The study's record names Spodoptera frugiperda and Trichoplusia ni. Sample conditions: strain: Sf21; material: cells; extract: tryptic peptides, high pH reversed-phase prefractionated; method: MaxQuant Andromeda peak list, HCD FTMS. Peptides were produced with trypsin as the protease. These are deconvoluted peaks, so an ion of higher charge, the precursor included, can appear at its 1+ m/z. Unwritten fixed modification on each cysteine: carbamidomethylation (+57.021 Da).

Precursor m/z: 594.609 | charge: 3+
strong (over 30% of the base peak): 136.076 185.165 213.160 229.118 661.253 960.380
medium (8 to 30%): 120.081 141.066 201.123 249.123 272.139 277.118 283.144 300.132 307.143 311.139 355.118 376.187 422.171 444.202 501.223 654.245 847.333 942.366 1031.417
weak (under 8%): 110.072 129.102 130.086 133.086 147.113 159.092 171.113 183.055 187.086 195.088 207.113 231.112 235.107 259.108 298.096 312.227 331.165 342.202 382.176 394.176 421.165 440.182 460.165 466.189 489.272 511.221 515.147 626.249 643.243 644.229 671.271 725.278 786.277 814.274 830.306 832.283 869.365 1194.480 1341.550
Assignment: VLVEFYAP(+15.99)WCGHCK
ID confidence: 0.85
Alternatives: something else (0.15)
Theoretical neutral mass: 1780.8065 Da
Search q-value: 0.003
Fragment ions:
147.113	y1
307.143	y2
444.202	y3
501.223	y4
661.253	y5
847.333	y6
960.380	y7
1031.417	y8
1194.480	y9
1341.550	y10
213.160	b2
312.227	b3
129.102	y1-H2O
130.086	y1-NH3
644.229	y5-NH3
830.306	y6-NH3
185.165	a2
195.088	internal GH
201.123	internal VE-CO
207.113	internal YA-CO
229.118	internal VE
235.107	internal YA
249.123	internal EF-CO
259.108	internal EF-H2O
272.139	internal P(+15.99)W-CO
277.118	internal EF
283.144	internal FY-CO
298.096	internal HC
300.132	internal P(+15.99)W
311.139	internal FY
342.202	internal LVE
355.118	internal CGH
376.187	internal VEF
382.176	internal FYA
422.171	internal EFY-H2O
440.182	internal EFY
460.165	internal P(+15.99)WC
489.272	internal LVEF
511.221	internal EFYA
515.147	internal CGHC
654.245	internal P(+15.99)WCGH
814.274	internal P(+15.99)WCGHC
110.072	imm(H)
120.081	imm(F)
136.076	imm(Y)
159.092	imm(W)